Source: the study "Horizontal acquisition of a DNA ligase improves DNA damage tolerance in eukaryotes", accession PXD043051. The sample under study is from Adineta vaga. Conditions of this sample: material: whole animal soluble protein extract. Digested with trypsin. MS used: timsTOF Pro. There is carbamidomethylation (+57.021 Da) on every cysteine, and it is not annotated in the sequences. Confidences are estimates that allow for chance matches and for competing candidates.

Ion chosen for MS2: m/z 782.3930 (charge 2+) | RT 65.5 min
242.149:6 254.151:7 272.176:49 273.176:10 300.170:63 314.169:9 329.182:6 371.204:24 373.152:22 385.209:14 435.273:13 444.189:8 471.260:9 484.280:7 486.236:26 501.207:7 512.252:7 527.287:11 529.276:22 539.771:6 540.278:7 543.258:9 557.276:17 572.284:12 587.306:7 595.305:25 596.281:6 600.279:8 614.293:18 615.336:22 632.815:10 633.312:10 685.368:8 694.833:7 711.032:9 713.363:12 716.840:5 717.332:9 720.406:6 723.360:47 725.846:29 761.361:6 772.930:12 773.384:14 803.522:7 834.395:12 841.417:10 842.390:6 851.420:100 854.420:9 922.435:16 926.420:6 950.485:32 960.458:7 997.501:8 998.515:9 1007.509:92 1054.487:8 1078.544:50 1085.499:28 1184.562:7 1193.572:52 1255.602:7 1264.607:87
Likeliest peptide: LWADAGVQQCFLR 0.99
Mods: only the fixed ones | Precursor error: +3.2 ppm | Explained intensity: 74% | Order not fixed by the main ion series: F11-R13
Ions assigned:
* 435.273 = y3
* 595.305 = y4
* 723.360 = y5
* 851.420 = y6
* 950.485 = y7
* 1007.509 = y8
* 1078.544 = y9
* 539.771 = y9^2
* 1193.572 = y10
* 1264.607 = y11
* 632.815 = y11^2
* 725.846 = y12^2
* 300.170 = b2
* 371.204 = b3
* 486.236 = b4
* 557.276 = b5
* 614.293 = b6
* 713.363 = b7
* 841.417 = b8
* 834.395 = y6-NH3
* 716.840 = y12-H2O^2
* 717.332 = y12-NH3^2
* 596.281 = b6-H2O
* 272.176 = a2
* 529.276 = a5
* 685.368 = a7
* 773.384 = parent-H2O^2
* 373.152 = WAD internal
* 444.189 = WADA internal
* 540.278 = y9^2+i
* 633.312 = y11^2+i